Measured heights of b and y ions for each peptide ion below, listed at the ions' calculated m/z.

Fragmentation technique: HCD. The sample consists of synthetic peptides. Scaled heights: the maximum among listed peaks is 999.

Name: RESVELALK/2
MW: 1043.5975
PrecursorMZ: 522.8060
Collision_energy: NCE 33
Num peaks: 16
147.11 438 y1
260.20 272 y2
286.15 9 b2
301.15 41 b5^2
331.23 87 y3
357.69 38 b6^2
373.18 11 b3
393.21 50 b7^2
444.32 74 y4
472.25 49 b4
601.29 472 b5
714.38 441 b6
759.46 9 y7
785.42 999 b7
888.50 18 y8
898.50 403 b8

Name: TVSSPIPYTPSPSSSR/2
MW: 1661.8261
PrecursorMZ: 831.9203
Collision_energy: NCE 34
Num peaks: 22
175.12 43 y1
201.12 154 b2
262.15 7 y2
288.16 29 b3
349.18 13 y3
375.19 13 b4
409.70 14 y8^2
436.22 40 y4
472.24 26 b5
533.27 38 y5
539.76 53 y10^2
585.32 14 b6
596.30 8 y11^2
620.30 14 y6
717.35 262 y7
818.40 121 y8
981.46 62 y9
1078.52 999 y10
1191.60 42 y11
1288.65 211 y12
1375.69 26 y13
1462.72 72 y14

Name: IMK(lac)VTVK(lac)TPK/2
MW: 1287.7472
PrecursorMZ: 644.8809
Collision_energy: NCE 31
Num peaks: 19
147.11 35 y1
244.17 75 y2
245.13 46 b2
345.21 56 y3
373.23 11 y6^2
422.76 1 y7^2
445.25 116 b3
522.82 18 y8^2
544.32 8 b4
545.33 45 y4
588.34 8 y9^2
644.40 49 y5
645.36 999 b5
744.43 6 b6
745.45 164 y6
844.51 140 y7
944.55 1 b7
1044.63 93 y8
1175.67 17 y9

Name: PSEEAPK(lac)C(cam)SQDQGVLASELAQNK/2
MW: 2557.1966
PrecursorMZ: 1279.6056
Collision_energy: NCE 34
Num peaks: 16
185.09 468 b2
261.16 737 y2
314.13 483 b3
389.21 458 y3
443.18 902 b4
460.25 989 y4
514.21 999 b5
573.34 552 y5
702.38 175 y6
789.41 900 y7
811.38 249 b7
860.45 947 y8
973.53 755 y9
1129.62 499 y11
1372.71 238 y13
1587.80 213 y15

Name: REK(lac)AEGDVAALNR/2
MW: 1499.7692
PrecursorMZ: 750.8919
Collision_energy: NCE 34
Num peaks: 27
175.12 578 y1
286.15 60 b2
289.16 61 y2
402.25 30 y3
429.70 70 b7^2
473.28 53 y4
479.24 128 b8^2
486.27 40 b3
514.75 110 b9^2
544.32 52 y5
550.27 21 b10^2
557.30 40 b4
643.39 837 y6
686.35 165 b5
743.37 148 b6
758.42 19 y7
815.44 177 y8
858.40 999 b7
944.48 72 y9
957.46 143 b8
1015.52 152 y10
1028.50 219 b9
1099.54 363 b10
1212.62 162 b11
1215.63 151 y11
1326.66 255 b12
1344.68 207 y12

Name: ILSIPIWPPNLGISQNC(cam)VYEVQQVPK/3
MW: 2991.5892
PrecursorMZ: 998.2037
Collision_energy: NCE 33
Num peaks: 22
147.11 192 y1
227.18 307 b2
244.17 999 y2
314.21 333 b3
343.23 163 y3
427.29 37 b4
471.29 88 y4
524.34 53 b5
599.35 179 y5
698.42 160 y6
823.51 50 b7
827.46 171 y7
846.42 51 y14^2
931.48 27 y16^2
990.53 393 y8
1037.03 35 y18^2
1085.55 377 y19^2
1089.59 190 y9
1249.62 97 y10
1363.67 160 y11
1578.76 127 y13
1748.86 38 y15

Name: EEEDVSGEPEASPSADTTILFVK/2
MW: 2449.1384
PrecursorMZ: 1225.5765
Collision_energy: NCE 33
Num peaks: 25
147.11 162 y1
246.18 188 y2
259.09 677 b2
388.14 230 b3
393.25 339 y3
503.16 513 b4
506.33 473 y4
602.23 336 b5
619.42 167 y5
689.26 92 b6
720.47 102 y6
746.28 178 b7
788.42 74 y15^2
821.51 375 y7
875.33 208 b8
936.54 116 y8
1007.58 64 y9
1094.61 98 y10
1191.66 829 y11
1259.49 37 b12
1278.69 402 y12
1349.73 221 y13
1575.83 999 y15
1761.89 51 y17
1848.92 80 y18

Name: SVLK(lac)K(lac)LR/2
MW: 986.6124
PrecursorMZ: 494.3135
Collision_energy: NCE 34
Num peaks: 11
175.12 166 y1
187.11 236 b2
288.20 97 y2
300.19 21 b3
344.72 52 y4^2
401.26 133 y5^2
488.32 396 y3
500.31 11 b4
688.44 604 y4
801.52 999 y5
900.59 11 y6

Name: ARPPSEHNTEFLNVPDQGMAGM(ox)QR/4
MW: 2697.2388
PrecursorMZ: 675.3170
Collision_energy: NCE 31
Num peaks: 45
175.12 317 y1
225.61 13 y3^2
228.15 218 b2
255.15 1 b5^2
289.64 31 y5^2
303.18 92 y2
388.20 30 b7^2
445.22 90 b8^2
447.70 40 y8^2
450.21 118 y3
460.56 13 b12^3
495.74 105 b9^2
507.23 317 y4
509.28 16 b5
531.60 13 b14^3
553.74 392 y10^2
560.26 475 b10^2
563.95 11 b15^3
578.27 350 y5
602.29 104 b16^3
633.80 999 b11^2
638.33 71 b6
663.99 123 b18^3
690.34 532 b12^2
709.31 155 y6
716.84 16 y13^2
750.35 10 b21^3
766.33 310 y7
775.38 48 b7
796.89 438 b14^2
845.42 2 b15^2
876.41 15 y23^3
889.43 46 b8
894.39 121 y8
902.93 25 b16^2
990.48 35 b9
995.47 90 b18^2
1009.42 109 y9
1095.49 3 y19^2
1106.47 192 y10
1119.52 77 b10
1266.59 87 b11
1379.67 25 b12
1493.71 3 b13
1592.78 21 b14

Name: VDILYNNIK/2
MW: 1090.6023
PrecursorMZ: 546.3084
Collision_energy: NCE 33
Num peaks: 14
147.11 87 y1
215.10 454 b2
260.20 72 y2
328.19 276 b3
374.24 156 y3
382.72 13 y6^2
439.26 7 y7^2
441.27 12 b4
488.28 287 y4
651.35 999 y5
718.38 7 b6
764.43 850 y6
877.51 360 y7
992.54 347 y8

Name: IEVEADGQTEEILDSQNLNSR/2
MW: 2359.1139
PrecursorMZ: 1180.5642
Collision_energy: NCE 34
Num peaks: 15
175.12 422 y1
243.13 999 b2
262.15 186 y2
342.20 231 b3
376.19 223 y3
471.24 160 b4
489.28 118 y4
603.32 217 y5
818.41 861 y7
933.44 541 y8
1046.52 656 y9
1159.61 545 y10
1288.65 199 y11
1417.69 121 y12
1518.74 151 y13

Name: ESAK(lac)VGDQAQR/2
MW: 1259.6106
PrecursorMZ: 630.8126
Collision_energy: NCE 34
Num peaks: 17
175.12 99 y1
217.08 30 b2
288.12 9 b3
303.18 46 y2
374.21 48 y3
487.26 32 y8^2
488.24 76 b4
502.27 233 y4
522.78 6 y9^2
587.30 6 b5
617.30 70 y5
674.32 999 y6
773.39 745 y7
973.51 155 y8
1044.54 86 y9
1086.51 6 b10
1131.58 9 y10

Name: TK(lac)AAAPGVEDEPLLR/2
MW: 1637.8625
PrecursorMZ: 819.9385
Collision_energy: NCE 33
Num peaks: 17
175.12 81 y1
288.20 10 y2
302.17 303 b2
373.21 359 b3
444.25 159 b4
498.34 143 y4
515.28 53 b5
562.80 54 y10^2
627.38 202 y5
742.41 47 y6
871.45 62 y7
970.52 19 y8
1027.54 84 y9
1124.59 999 y10
1195.63 173 y11
1266.67 192 y12
1337.71 270 y13